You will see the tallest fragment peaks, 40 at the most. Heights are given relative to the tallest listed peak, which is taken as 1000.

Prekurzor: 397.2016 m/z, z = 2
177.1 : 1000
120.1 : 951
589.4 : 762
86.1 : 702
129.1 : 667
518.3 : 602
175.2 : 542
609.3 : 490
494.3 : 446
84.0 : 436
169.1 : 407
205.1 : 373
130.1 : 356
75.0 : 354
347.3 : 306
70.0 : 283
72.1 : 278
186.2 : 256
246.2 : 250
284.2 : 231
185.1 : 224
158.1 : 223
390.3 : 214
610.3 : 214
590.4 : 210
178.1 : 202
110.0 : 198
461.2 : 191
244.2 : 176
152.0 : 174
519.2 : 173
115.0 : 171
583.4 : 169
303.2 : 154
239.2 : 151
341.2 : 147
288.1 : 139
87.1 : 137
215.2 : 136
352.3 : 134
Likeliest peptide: GFAGASGAR
Confidence: high
Mods: none; Calculated monoisotopic mass: 792.3879 Da; Mass error: +1.0 ppm; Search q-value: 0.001; Observed mass: 792.389 Da
Explained peaks:
* 177.1 = a2
* 120.1 = imm. F
* 589.4 = y7
* 518.3 = y6
* 175.2 = y1
* 205.1 = b2
* 246.2 = y2
* 158.1 = y1-NH3
* 390.3 = y4
* 590.4 = y7 M+1
* 461.2 = y5
* 519.2 = y6 M+1
* 303.2 = y3

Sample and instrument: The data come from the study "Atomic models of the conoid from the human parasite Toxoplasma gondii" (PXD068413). Species sampled: Toxoplasma gondii. Cleaved with trypsin. Acquired on Orbitrap Eclipse. MS2 resolution: low (0.5 m/z tolerance).